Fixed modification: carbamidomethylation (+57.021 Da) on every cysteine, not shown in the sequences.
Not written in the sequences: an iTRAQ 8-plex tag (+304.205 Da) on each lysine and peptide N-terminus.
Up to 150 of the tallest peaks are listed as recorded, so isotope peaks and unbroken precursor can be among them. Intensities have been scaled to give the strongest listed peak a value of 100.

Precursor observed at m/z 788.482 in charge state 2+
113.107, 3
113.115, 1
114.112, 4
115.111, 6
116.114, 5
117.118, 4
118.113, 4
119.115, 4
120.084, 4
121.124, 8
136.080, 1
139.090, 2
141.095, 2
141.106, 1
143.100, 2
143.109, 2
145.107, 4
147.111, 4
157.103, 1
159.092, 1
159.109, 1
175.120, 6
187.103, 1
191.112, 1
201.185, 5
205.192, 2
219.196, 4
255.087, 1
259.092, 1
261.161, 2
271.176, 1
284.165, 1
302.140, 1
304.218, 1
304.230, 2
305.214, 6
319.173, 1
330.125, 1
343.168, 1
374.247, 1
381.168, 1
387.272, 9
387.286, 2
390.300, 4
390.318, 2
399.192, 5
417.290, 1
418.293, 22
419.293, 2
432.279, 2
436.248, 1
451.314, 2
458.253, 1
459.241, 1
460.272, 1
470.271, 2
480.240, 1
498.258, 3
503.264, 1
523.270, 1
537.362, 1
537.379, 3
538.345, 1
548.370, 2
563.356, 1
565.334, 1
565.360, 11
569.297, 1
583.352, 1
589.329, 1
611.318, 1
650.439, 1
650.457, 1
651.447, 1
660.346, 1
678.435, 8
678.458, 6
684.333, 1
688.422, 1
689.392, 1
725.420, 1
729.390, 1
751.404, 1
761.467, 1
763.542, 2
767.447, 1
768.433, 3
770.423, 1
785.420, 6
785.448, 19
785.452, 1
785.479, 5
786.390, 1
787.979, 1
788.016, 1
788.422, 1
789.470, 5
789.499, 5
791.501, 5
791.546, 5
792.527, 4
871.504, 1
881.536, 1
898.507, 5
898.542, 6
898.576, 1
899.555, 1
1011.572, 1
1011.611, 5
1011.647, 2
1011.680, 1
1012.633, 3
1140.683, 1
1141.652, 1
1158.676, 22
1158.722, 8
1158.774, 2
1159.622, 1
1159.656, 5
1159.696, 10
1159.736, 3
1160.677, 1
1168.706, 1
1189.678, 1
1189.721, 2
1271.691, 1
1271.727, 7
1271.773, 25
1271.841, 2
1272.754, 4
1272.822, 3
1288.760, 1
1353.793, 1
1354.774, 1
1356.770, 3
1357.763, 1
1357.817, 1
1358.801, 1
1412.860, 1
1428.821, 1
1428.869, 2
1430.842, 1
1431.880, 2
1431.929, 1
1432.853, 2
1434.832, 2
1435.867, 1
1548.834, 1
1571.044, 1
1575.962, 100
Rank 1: IFLIPVSDVIR [99%]
PTMs: only the fixed ones
Calculated mass: 1574.9703 Da
Intensity explained: 32%
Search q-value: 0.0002
Ion assignments:
* 1158.676 = y(10)+
* 418.293 = b(1)+
* 785.448 = y(7)+
* 565.360 = b(2)+
* 387.272 = y(3)+
* 305.214 = tag ion
* 678.458 = b(3)+
* 115.111 = reporter ion
* 898.542 = y(8)+
* 175.120 = y(1)+
* 116.114 = reporter ion
* 1011.611 = y(9)+
* 791.546 = b(4)+
* 119.115 = reporter ion
* 118.113 = reporter ion
* 390.300 = a(1)+
* 114.112 = reporter ion
* 117.118 = reporter ion
* 498.258 = internal PVSDV
* 113.107 = reporter ion
* 537.379 = a(2)+
* 768.433 = y(7)-NH3+
* 763.542 = a(4)+
* 419.293 = b(1)+ isotope
* 1189.721 = b(8)+
* 589.329 = y(5)+
* 271.176 = y(2)-NH3+
* 1288.760 = b(9)+
* 113.115 = reporter ion
* 1140.683 = y(10)-H2O+
* 1141.652 = y(10)-NH3+
* 650.457 = a(3)+
* 767.447 = y(7)-H2O+

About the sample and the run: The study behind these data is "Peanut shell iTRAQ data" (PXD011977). The material is from Arachis hypogaea. The enzyme used for digestion was trypsin. Tandem mass spectra were obtained on TripleTOF 5600.